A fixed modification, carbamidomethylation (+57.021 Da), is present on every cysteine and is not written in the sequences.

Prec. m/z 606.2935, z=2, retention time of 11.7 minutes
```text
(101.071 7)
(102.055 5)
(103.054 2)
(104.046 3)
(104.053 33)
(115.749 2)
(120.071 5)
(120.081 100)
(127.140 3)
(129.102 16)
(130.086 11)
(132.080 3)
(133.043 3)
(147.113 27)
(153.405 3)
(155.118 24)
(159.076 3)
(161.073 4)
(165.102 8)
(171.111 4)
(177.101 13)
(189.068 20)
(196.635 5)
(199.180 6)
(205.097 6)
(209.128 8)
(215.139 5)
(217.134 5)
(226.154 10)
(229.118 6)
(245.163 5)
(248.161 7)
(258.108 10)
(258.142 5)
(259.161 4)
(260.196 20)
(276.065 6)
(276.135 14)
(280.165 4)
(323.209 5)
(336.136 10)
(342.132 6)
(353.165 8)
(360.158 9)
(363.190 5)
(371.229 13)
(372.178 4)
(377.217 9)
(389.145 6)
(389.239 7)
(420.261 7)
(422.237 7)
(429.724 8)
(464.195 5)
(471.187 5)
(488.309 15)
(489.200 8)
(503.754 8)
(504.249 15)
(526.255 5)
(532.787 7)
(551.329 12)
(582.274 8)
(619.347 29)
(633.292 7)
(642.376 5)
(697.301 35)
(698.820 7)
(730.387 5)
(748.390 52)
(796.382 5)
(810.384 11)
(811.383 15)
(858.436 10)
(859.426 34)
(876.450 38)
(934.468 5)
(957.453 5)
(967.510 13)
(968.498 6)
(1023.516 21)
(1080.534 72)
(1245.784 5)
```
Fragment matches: imm(Q) (101.07) | imm(E) (102.06) | imm(M) (104.05) | imm(F) (120.08) | y1-H2O (129.10) | y1-NH3 (130.09) | y1 (147.11) | a2 (161.07) | internal GF-CO (177.10) | b2 (189.07) | internal GF (205.10) | internal VE (229.12) | internal QE (258.11) | y2 (260.20) | internal FQ (276.14) | b3 (336.14) | internal EMV (360.16) | y3-H2O (371.23) | y3 (389.24) | y7-H2O^2+ (429.72) | b4 (464.20) | y4 (488.31) | internal EMVE (489.20) | y8-NH3^2+ (503.75) | y5 (619.35) | y6-H2O (730.39) | y6 (748.39) | y7-H2O (858.44) | y7-NH3 (859.43) | y7 (876.45) | y8 (1023.52) | y9 (1080.53)
Leading candidate: MGFQEMVEIK
Conf.: 99%
Modifications: none
Formula: C53H86N12O16S2
Theoretical neutral mass: 1210.5726 Da
Precursor error: -0.1 ppm
Backbone bonds with an ion: 9 of 9
Order taken from the database: none

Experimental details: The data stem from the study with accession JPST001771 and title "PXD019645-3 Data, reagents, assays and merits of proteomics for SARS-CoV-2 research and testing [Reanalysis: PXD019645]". Proteins were digested with trypsin. Run on Orbitrap Fusion Lumos.